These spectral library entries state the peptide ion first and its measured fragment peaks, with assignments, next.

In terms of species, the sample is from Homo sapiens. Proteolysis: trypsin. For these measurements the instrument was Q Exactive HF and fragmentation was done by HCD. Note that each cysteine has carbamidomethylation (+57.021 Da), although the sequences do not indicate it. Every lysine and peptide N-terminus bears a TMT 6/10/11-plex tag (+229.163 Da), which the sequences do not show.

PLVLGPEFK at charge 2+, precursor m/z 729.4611
110.072 11
120.081 4 imm(F)
136.076 3
155.081 4 internal GP
155.126 3
173.150 10
176.160 3
186.153 11
188.160 4
211.144 3
222.157 3
230.170 100 whole tag
230.176 10
242.149 4
284.124 3 internal GPE
327.223 4 b1
343.255 3
369.225 4
376.276 26 y1
412.312 34 a2
440.307 70 b2
511.381 21 a3
523.344 27 y2
539.376 60 b3
595.322 3
624.465 3 a4
634.376 3 y3-H2O
652.343 5
652.459 21 b4
709.481 13 b5
749.439 31 y4
765.426 3
806.461 42 y5
919.545 30 y6
935.579 5 b7
1018.614 9 y7
1131.699 4 y8
1228.752 5
1299.790 4
1303.795 16
Confidence: 99%

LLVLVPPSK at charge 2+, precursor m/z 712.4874
110.072 20
120.081 9
136.076 6
173.150 4
175.119 4
176.160 4
185.127 3
186.153 3
188.160 6
213.160 6 internal LV
229.167 3
230.171 79 whole tag
230.177 14
248.181 11
315.259 19 a1
326.244 4 internal LVL
343.254 44 b1
376.276 19 y1
428.344 7 a2
445.298 3 y2-H2O
448.242 5
456.339 44 b2
463.308 9 y2
477.324 3
499.288 3
500.287 3
502.298 3
527.412 5 a3
555.407 56 b3
559.305 5
560.361 31 y3
639.403 3 y4-H2O
640.496 5 a4
656.411 3
657.414 100 y4
668.491 43 b4
690.344 3
756.482 7 y5
767.559 11 b5
1265.737 4
Confidence: 90%
Other candidates: LIVLVPPSK (confidence 10%)

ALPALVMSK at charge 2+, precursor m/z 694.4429
110.072 42
120.081 14
136.076 9
141.102 6 internal PA-CO
159.092 7
169.097 14 internal PA
173.150 9
175.119 7
176.160 4
186.153 9
188.160 7
208.375 4
229.167 4
230.170 100 whole tag
230.176 15
248.181 28
248.187 6
255.145 6
273.212 32 a1
282.181 20 internal LPA
301.207 86 b1
353.254 5
361.210 7
376.276 26 y1
381.249 6 internal PALV
384.296 4
386.296 21 a2
414.291 44 b2
463.308 20 y2
489.360 4
505.318 5
582.382 15 b4
594.349 25 y3
662.901 7
667.471 6
794.534 8 b6
806.501 9 y5
877.538 5 y6
974.591 29 y7
1233.756 8
Confidence: 99%

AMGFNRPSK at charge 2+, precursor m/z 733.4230
110.072 13
120.081 5 imm(F)
157.124 8
173.150 5
176.160 5
186.153 9
188.160 12
230.170 100 whole tag
230.177 25
248.181 11
248.187 5
273.212 19 a1
301.207 29 b1
376.276 12 y1
404.253 7 a2
432.248 10 b2
489.269 10 b3
554.793 12
560.361 31 y3
608.344 7 a4
636.338 9 b4
724.909 10 precursor-NH3^2
725.409 39
750.382 7 b5
767.409 8
864.458 12
889.455 7 b6-NH3
951.453 5
1108.576 9
1109.582 12
1148.607 5 y8-NH3
1165.637 5 y8
1166.641 9
1237.673 8
1290.681 7
1291.686 17
1293.688 16
1307.711 9
1308.710 44
1311.720 37
Confidence: 99%